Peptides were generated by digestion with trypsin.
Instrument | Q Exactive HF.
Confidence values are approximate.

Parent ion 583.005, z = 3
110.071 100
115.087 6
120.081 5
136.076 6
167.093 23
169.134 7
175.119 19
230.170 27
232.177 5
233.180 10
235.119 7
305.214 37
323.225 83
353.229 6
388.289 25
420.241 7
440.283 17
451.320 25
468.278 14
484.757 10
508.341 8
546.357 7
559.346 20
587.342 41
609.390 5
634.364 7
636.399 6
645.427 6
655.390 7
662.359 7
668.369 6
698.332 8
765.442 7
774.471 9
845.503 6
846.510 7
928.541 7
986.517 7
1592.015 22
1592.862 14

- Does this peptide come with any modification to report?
  Yes, this peptide carries a TMTpro tag on the N-terminus and a TMTpro tag on K10.

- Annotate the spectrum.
  110.071 [imm H] | 305.214 [whole tag] | 451.320 [y1] | 508.341 [y2] | 546.357 [b2] | 636.399 [y3] | 645.427 [b3] | 765.442 [y4] | 774.471 [b4] | 845.503 [b5]

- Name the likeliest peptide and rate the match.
  [TMTpro]-QLVEAHEQGK[TMTpro]
Match probability: 99%

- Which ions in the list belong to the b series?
  b2, b3, b4 and b5.

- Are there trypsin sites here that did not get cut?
  No, none.